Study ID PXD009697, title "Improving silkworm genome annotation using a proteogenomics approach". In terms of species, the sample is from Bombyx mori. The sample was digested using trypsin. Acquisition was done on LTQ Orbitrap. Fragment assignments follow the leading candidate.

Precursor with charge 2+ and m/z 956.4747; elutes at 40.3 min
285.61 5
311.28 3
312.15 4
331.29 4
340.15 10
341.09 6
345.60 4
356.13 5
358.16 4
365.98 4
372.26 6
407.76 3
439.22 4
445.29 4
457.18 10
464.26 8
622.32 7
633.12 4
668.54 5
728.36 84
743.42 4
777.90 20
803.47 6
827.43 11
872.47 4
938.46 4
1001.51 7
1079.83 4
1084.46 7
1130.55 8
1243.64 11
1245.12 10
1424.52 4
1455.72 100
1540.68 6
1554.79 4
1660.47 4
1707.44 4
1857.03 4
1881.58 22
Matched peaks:
* 372.26 = y3
* 743.42 = y6
* 872.47 = y7
* 1001.51 = y8
* 1130.55 = y9
* 1243.64 = y10
* 622.32 = y10(2+)
* 1455.72 = y12
* 728.36 = y12(2+)
* 1554.79 = y13
* 777.90 = y13(2+)
* 827.43 = y14(2+)
* 358.16 = b3
* 1540.68 = b13
* 340.15 = b3-H2O
* 439.22 = b4-H2O
* 312.15 = internal-VPD
Match: EEVVPDLEEEELEKPK [firm]
Modified residues: none
Chemical formula: C83H134N18O33
Theoretical neutral mass: 1910.9361 Da
Precursor neutral mass: 1910.935 Da
Order not fixed by the main ion series: P5-D6, E11-E13, K14-K16